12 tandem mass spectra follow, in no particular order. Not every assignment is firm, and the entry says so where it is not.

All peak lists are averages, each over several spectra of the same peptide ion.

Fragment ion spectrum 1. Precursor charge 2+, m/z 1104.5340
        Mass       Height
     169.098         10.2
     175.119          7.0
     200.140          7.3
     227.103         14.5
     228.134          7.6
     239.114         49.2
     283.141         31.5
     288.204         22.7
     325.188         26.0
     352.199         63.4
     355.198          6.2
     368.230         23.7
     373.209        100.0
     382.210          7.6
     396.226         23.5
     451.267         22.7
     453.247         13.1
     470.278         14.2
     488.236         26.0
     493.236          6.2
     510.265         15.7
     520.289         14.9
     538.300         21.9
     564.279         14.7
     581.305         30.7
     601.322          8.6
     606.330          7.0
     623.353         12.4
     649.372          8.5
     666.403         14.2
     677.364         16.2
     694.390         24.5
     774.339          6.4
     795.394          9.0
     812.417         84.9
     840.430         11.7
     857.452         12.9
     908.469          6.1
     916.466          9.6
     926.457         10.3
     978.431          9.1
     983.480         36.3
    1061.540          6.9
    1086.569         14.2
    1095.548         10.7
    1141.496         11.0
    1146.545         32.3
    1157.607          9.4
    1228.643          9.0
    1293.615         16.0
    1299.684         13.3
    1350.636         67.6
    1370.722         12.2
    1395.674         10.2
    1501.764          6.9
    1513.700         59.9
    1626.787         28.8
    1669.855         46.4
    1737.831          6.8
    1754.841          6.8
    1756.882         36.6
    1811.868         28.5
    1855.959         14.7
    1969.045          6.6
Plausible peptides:
1) APN[Deamidated]LGQLYGFYGNPNLDPEK (prob. 60%)
2) APNLGQ[Deamidated]LYGFYGNPNLDPEK (prob. 40%)
Localization is not certain.
From protein: Vitamin B12 transporter BtuB (btuB, P06129)
Marked peaks (best match): y3 (373.209), y7 (812.417), y12 (1350.636), y13 (1513.700), y9 (983.480), y10 (1146.545), y14 (1626.787), y16 (1811.868), y4 (488.236), int(PNL) (325.188), b7-H2O (677.364), y11 (1293.615), b6-H2O (564.279), int(PE) (227.103), b8-H2O (840.430), y8 (926.457), b2 (169.098), y7-NH3 (795.394), y5 (601.322), int(NL) (228.134), int(NL-CO) (200.140), y15 (1754.841), y15-NH3 (1737.831), y3-H2O (355.198)

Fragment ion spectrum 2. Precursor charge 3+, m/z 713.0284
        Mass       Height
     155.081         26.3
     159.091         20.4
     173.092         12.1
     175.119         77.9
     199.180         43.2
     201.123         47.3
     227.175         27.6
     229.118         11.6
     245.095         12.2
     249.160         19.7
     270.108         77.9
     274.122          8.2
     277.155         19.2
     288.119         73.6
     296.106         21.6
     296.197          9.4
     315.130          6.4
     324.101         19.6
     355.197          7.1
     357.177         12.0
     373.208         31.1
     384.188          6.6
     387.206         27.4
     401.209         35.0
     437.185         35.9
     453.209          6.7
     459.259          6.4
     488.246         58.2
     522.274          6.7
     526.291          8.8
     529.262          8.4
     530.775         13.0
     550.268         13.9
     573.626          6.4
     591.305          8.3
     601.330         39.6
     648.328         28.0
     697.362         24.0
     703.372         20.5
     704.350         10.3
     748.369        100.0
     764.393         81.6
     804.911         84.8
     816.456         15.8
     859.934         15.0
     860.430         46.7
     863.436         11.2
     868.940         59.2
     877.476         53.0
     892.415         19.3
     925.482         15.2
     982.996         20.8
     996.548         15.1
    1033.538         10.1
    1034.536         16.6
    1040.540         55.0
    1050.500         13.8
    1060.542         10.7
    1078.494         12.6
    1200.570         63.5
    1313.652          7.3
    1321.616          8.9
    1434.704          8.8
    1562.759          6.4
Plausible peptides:
1) ATDIQLAENMGITGLRYDR (prob. 99%)
PTMs: none
Formula: C90H149N27O31S
From protein: Histidine biosynthesis bifunctional protein HisB (hisB, P06987)
Residues the ladder does not order: A1-T2, A7-E8, M10-R16, Y17-D18
Marked peaks: y13(2+) (748.369), y14(2+) (804.911), y1 (175.119), b3-H2O (270.108), b3 (288.119), y15(2+) (868.940), int(DI-CO) (201.123), y15-NH3(2+) (860.430), y11(2+) (648.328), b2-H2O (155.081), y17(2+) (982.996), y16(2+) (925.482), y15-H2O(2+) (859.934), b2 (173.092), int(DIQ) (357.177), int(DI) (229.118), y7-NH3 (863.436), b5 (529.262), y10(2+) (591.305), y3 (453.209), int(AEN) (315.130)

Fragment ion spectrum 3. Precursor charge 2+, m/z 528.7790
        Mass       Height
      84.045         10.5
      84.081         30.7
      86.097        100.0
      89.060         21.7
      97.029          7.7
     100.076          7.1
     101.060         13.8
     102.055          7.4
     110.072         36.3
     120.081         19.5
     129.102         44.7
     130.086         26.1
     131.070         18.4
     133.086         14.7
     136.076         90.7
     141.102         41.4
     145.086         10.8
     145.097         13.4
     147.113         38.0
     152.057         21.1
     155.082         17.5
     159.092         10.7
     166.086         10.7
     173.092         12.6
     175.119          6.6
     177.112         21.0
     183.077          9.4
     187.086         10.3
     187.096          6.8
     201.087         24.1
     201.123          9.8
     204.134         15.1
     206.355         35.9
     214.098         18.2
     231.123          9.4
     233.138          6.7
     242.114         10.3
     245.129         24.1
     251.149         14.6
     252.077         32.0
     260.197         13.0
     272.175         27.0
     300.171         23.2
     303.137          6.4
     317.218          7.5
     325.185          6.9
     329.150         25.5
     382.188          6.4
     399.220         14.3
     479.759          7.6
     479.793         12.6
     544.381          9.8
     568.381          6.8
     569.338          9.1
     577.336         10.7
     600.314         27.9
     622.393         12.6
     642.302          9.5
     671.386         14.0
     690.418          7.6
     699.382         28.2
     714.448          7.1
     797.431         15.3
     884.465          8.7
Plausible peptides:
1) ATSPMHIATK (prob. 90%)
PTMs: none
Formula: C45H77N13O14S
From protein: 2-isopropylmalate synthase (leuA, P09151)
Residues the ladder does not order: A1-T2, P4-M5, H6-T9
Marked peaks: immonium L/I (86.097), y1-H2O (129.102), y1 (147.113), immonium H (110.072), immonium K-NH3 (84.081), y1-NH3 (130.086), b2-H2O (155.082), y7 (797.431), y7(2+) (399.220), a2 (145.097), b2 (173.092), b3-H2O (242.114), y5 (569.338), y8 (884.465), int(MHI) (382.188)

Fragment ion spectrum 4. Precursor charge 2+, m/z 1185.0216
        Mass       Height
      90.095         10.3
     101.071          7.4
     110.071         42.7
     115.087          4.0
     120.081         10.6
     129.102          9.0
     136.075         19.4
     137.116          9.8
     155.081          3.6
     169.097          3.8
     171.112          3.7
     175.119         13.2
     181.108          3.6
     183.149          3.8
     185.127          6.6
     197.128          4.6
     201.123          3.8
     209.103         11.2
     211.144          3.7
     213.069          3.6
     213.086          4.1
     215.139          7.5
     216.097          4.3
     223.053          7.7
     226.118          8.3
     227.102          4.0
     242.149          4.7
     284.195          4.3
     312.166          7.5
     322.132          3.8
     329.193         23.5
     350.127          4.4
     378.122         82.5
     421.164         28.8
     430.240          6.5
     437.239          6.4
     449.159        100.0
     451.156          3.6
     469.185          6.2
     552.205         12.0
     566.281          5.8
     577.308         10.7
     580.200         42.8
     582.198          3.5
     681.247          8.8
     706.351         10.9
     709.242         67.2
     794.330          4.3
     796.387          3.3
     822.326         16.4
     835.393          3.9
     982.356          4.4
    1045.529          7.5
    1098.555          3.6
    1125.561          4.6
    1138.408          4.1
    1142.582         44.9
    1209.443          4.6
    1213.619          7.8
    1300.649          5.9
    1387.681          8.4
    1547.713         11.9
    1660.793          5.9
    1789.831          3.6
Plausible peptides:
1) C[Pyro-carbamidomethyl]PHAMEIC[Carbamidomethyl]SSAPPLEEFTPGR (prob. 99%)
PTMs: cyclised carbamidomethylation on C1 and carbamidomethylation on C8
From protein: Oligopeptide transport ATP-binding protein OppD (oppD, P76027)
Residues the ladder does not order: C1-H3, P13-L14, P19-G20
Marked peaks: b4 (449.159), b3 (378.122), b6 (709.242), y10 (1142.582), b5 (580.200), immonium H (110.071), a4 (421.164), y3 (329.193), b7 (822.326), y1 (175.119), a5 (552.205), y14 (1547.713), int(HA) (209.103), y6 (706.351), y5 (577.308), immonium F (120.081), a6 (681.247), y13 (1387.681), y11 (1213.619), b2-H2O (223.053), y9 (1045.529), y3-NH3 (312.166), y4 (430.240), int(PPLE) (437.239), int(HAME) (469.185), y15 (1660.793), y12 (1300.649), int(PPLEE) (566.281), y10-NH3 (1125.561), b11-H2O (1209.443), a3 (350.127), b8 (982.356), a7 (794.330), b10-H2O (1138.408), y7 (835.393), int(AP) (169.097), int(PL-CO) (183.149), int(PL) (211.144), a2 (213.069), y16 (1789.831), int(HA-CO) (181.108), int(PG) (155.081)

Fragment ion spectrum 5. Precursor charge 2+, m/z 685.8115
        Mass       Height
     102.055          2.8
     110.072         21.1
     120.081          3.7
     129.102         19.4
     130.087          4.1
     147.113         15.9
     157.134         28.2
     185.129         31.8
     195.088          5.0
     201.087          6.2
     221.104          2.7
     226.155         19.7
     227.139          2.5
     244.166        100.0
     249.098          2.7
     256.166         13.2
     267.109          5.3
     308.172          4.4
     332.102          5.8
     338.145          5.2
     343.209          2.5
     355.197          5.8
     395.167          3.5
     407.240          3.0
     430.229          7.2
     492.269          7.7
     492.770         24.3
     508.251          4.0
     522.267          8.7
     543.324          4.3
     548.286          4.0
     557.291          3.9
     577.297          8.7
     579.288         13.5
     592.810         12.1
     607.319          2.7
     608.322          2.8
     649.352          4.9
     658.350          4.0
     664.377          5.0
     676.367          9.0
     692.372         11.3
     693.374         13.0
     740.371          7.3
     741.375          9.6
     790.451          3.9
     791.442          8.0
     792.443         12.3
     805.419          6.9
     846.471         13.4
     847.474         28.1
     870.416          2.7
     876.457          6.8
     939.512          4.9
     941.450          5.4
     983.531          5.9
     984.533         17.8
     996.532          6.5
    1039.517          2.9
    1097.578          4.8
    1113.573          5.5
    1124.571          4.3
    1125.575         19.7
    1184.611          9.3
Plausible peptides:
1) C[Carbamidomethyl]GNYAFDVTPAR (prob. 90%)
PTMs: carbamidomethylation on C1
Formula: C59H87N17O19S
Residues the ladder does not order: C1-N3, V8-T9, P10-R12
Marked peaks: y7 (805.419), y8 (876.457), b3 (332.102), y5 (543.324), y6 (658.350), immonium F (120.081), y9 (1039.517), y3 (343.209)

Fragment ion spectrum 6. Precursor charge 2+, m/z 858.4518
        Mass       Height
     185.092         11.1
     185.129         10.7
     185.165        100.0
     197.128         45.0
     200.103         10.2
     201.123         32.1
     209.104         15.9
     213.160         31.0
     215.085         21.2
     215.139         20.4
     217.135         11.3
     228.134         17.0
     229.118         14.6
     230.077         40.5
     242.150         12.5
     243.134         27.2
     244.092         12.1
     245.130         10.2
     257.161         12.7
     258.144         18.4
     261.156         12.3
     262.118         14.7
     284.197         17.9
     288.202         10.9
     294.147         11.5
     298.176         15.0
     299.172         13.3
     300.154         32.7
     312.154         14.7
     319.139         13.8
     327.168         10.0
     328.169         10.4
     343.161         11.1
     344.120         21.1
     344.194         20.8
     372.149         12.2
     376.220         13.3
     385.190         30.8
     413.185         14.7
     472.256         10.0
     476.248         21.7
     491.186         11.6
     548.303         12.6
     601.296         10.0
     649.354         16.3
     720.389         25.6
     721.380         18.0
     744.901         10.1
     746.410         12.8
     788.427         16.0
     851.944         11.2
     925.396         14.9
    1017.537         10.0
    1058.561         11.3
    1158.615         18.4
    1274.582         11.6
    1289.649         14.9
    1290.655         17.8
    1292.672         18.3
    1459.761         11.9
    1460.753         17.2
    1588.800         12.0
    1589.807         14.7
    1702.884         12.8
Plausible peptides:
1) DIPVFQEVAQLSQNK (prob. 90%)
PTMs: none
Formula: C76H122N20O25
From protein: HTH-type transcriptional regulator GadX (gadX, P37639)
Residues the ladder does not order: D1-I2, P3-V8, A9-L11, S12-Q13, N14-K15
Marked peaks: a2 (201.123), y4 (476.248), y7 (788.427), a3 (298.176), b2 (229.118), y2 (261.156)

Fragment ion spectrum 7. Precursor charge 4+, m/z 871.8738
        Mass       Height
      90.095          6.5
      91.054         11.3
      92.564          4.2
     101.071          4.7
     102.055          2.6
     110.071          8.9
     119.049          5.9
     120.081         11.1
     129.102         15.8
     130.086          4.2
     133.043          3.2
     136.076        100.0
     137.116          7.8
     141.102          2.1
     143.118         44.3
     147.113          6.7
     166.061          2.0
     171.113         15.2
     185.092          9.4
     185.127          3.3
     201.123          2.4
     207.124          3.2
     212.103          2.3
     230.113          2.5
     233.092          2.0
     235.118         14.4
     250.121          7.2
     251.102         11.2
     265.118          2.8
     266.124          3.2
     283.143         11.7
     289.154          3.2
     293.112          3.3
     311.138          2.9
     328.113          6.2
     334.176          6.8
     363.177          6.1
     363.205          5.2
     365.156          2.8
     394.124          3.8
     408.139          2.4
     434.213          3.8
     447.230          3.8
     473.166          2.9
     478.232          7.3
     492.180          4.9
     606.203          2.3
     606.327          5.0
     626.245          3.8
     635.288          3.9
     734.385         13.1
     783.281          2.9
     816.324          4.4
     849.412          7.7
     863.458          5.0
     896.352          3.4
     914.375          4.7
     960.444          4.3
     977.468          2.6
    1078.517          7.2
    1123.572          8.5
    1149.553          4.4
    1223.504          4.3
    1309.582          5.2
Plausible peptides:
1) AVYFPHQASNYDPDYDYEC[Carbamidomethyl]ATQDGAKDLCK (prob. 90%)
PTMs: carbamidomethylation on C19
Formula: C152H214N38O53S2
From protein: Outer membrane protein assembly factor BamA (bamA, P0A940)
Residues the ladder does not order: A1-V2, F4-E18, G24-A25
Marked peaks: immonium Y (136.076), a2 (143.118), y1-H2O (129.102), b2 (171.113), int(PH) (235.118), y7 (734.385), int(YF-CO) (283.143), immonium F (120.081), immonium H (110.071), y8 (849.412), y4 (478.232), y10 (1078.517), y2 (250.121), b3 (334.176), y1 (147.113), int(DPD) (328.113), int(PHQ) (363.177), y3 (363.205), y12 (1309.582), y5 (606.327), immonium Q (101.071), y11 (1149.553), y9-NH3 (960.444), y1-NH3 (130.086), int(PHQASN) (635.288), int(DYD) (394.124), int(PHQA) (434.213), int(YE) (293.112), immonium C(cam) (133.043), int(HQ) (266.124), int(PH-CO) (207.124), int(YF) (311.138), int(PDYDYE) (783.281), int(YE-CO) (265.118), y9 (977.468), immonium E (102.055), int(TQ) (230.113), int(DYE) (408.139), int(TQ-H2O) (212.103), y2-NH3 (233.092)

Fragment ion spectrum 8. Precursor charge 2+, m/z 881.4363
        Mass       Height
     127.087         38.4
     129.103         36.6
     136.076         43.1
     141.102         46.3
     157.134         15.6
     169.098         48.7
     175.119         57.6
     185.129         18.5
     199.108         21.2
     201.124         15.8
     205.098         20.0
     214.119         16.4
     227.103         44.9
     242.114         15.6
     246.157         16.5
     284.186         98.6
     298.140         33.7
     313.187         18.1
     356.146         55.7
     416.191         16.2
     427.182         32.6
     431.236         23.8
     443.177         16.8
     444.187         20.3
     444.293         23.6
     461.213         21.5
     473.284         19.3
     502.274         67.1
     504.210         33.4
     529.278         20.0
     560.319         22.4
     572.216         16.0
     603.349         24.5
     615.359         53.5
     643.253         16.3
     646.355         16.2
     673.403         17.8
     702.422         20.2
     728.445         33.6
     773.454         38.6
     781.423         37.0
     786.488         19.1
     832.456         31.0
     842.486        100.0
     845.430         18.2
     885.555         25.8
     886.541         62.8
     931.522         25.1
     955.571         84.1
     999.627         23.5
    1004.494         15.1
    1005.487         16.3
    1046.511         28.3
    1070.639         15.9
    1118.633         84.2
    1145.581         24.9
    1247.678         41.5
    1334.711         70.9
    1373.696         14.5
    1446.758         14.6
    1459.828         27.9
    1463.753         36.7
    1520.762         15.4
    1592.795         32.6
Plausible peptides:
1) APEESEYLN[Deamidated]LIANAAR (prob. 99%)
PTMs: deamidation on N9
Formula: C76H120N20O28
From protein: Putative Lon protease homolog (ycbZ, P75867)
Residues the ladder does not order: A1-P2, S5-E6, Y7-N9, N13-A14
Marked peaks: y5 (502.274), y1 (175.119), int(PEE) (356.146), y6 (615.359), b2 (169.098), a2 (141.102), immonium Y (136.076), b3 (298.140), y7 (728.445), b4 (427.182), y4 (431.236), int(PEES) (443.177), y2 (246.157), b6 (643.253), int(PEESE) (572.216)

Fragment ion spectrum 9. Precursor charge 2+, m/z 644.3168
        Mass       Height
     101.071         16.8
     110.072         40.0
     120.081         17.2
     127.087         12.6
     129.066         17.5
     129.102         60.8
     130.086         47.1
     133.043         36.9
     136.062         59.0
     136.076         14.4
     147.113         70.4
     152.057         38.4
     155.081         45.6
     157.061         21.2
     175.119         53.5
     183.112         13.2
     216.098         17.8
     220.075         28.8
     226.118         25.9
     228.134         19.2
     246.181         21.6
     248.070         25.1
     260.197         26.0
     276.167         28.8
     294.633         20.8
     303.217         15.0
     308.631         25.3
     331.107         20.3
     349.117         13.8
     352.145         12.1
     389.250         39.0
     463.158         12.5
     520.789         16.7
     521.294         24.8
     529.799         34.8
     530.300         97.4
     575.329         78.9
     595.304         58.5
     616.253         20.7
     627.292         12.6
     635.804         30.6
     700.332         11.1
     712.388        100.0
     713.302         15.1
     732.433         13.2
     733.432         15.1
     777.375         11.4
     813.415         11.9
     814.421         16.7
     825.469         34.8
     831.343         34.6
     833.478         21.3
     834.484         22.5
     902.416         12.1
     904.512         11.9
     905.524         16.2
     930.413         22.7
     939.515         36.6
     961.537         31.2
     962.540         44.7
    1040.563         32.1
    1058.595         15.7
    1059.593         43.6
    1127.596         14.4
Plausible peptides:
1) C[Carbamidomethyl]STNLHWITR (prob. 99%)
PTMs: carbamidomethylation on C1
Formula: C55H86N18O16S
From protein: Putative glutamine amidotransferase YafJ (yafJ, Q47147)
Residues the ladder does not order: none
Marked peaks: y5 (712.388), y4 (575.329), y1 (175.119), immonium H (110.072), y3 (389.250), a1 (133.043), y7 (939.515), y6 (825.469), y8 (1040.563), parent-NH3(2+) (635.804), a2 (220.075), y2 (276.167), b2 (248.070), b3-H2O (331.107), y8(2+) (520.789), b6 (713.302), y9 (1127.596), b3 (349.117), b4 (463.158)

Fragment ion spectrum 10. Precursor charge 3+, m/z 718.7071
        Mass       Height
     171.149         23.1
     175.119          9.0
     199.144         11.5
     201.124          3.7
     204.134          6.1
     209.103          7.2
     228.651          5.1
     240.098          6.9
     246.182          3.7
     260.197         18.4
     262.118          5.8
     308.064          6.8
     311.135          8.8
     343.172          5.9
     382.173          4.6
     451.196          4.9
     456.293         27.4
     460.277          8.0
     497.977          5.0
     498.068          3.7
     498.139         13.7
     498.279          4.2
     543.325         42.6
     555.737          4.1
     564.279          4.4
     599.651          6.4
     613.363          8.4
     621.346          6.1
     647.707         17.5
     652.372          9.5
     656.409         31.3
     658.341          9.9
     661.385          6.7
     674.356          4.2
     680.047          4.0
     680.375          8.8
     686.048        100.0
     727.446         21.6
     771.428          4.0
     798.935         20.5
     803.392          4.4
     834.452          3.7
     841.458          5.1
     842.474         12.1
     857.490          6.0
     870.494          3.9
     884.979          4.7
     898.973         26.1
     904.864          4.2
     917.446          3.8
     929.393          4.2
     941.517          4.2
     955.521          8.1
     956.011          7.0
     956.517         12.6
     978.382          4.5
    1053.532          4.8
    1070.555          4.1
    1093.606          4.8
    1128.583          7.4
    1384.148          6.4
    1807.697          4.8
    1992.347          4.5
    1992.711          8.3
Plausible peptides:
1) DARPPLVVISRS[Phospho]HADAELK (prob. 45%)
2) DARPPLVVIS[Phospho]RSHADAELK (prob. 45%)
Localization is not certain.
From protein: 3'(2'),5'-bisphosphate nucleotidase CysQ (cysQ, P22255)
Marked peaks (best match): parent-H3PO4(3+) (686.048), int(VISR) (456.293), b17-H3PO4(2+) (898.973), b15-H3PO4(2+) (798.935), y2 (260.197), b18-H3PO4(2+) 2nd isotope (956.517), b18-H3PO4(2+) (955.521), y4 (460.277), b18-H3PO4(2+) isotope (956.011), y16-H3PO4(2+) (857.490), b3 (343.172), b16-H3PO4(2+) (834.452)

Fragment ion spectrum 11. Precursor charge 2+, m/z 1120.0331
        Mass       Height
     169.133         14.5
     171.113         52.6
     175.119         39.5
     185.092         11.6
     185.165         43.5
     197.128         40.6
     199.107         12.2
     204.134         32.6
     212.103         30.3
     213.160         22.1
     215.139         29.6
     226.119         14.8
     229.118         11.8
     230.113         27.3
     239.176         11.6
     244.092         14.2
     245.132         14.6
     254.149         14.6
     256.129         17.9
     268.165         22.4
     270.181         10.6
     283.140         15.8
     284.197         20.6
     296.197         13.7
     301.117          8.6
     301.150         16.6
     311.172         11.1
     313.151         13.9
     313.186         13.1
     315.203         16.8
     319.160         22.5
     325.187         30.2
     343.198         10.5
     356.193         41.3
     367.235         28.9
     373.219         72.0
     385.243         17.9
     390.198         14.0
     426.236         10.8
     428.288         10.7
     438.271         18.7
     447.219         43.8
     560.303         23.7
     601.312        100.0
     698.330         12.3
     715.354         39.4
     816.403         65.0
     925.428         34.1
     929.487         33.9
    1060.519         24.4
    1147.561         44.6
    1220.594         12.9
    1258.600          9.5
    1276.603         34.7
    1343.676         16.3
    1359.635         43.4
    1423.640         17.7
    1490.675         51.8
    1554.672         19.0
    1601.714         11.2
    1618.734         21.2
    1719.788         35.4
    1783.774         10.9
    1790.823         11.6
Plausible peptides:
1) AVITATQMM[Oxidation]ESMITNPMPTR (prob. 90%)
2) AVITATQM[Oxidation]MESMITNPMPTR (prob. 5%)
Localization is not certain.
PTMs: oxidation on M9
Formula: C92H159N25O31S4
From protein: Pyruvate kinase II (pykA, P21599)
Residues the ladder does not order: A1-V2, T6-Q7, M8-M9, P16-M17, P18-T19
Marked peaks (best match): y5 (601.312), y3 (373.219), b2 (171.113), y13-CH4SO (1490.675), y10 (1147.561), int(VI-CO) (185.165), y12-CH4SO (1359.635), y3-NH3 (356.193), int(IT-H2O) (197.128), y1 (175.119), y6 (715.354), y15-CH4SO (1719.788), y11 (1276.603), y8 (929.487), int(NP) (212.103), int(IT) (215.139), b4-H2O (367.235), int(TQ) (230.113), y9 (1060.519), int(VI) (213.160), y14-CH4SO (1618.734), b3 (284.197), y13 (1554.672), b5-H2O (438.271), b4 (385.243), b13 (1423.640), int(ATQ) (301.150), int(ATQ-H2O) (283.140), int(MI) (245.132), int(TNP) (313.151), y6-NH3 (698.330), int(PT) (199.107), y16-CH4SO (1790.823), y15 (1783.774), int(ITNP) (426.236), y11-H2O (1258.600)

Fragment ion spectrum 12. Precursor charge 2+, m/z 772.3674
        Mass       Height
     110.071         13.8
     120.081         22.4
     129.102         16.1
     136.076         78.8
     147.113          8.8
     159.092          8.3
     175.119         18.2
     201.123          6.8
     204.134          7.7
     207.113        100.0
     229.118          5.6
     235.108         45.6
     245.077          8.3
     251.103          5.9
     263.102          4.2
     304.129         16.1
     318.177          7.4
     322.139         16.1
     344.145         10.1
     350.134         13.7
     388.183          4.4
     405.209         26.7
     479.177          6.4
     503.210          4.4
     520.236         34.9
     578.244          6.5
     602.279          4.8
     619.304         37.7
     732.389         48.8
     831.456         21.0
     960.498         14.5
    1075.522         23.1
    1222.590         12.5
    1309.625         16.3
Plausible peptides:
1) AYSFDEVIVDSNGK (prob. 99%)
PTMs: none
Formula: C68H102N16O25
From protein: Uncharacterized protein YdjY (ydjY, P76220)
Residues the ladder does not order: A1-Y2
Marked peaks: a2 (207.113), immonium Y (136.076), y7 (732.389), b2 (235.108), y6 (619.304), y5 (520.236), y4 (405.209), y10 (1075.522), immonium F (120.081), y8 (831.456), y12 (1309.625), y1-H2O (129.102), b3 (322.139), b3-H2O (304.129), y9 (960.498), int(SFD) (350.134), y11 (1222.590), int(DEV) (344.145), y1 (147.113), int(DE) (245.077), y2 (204.134), y3 (318.177), int(EV-CO) (201.123), int(SFDE) (479.177), int(YS) (251.103), int(EV) (229.118), y6-NH3 (602.279), y5-NH3 (503.210), y4-NH3 (388.183), int(FD) (263.102)

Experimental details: The origin of the sample is Escherichia coli. Precursors were fragmented using HCD.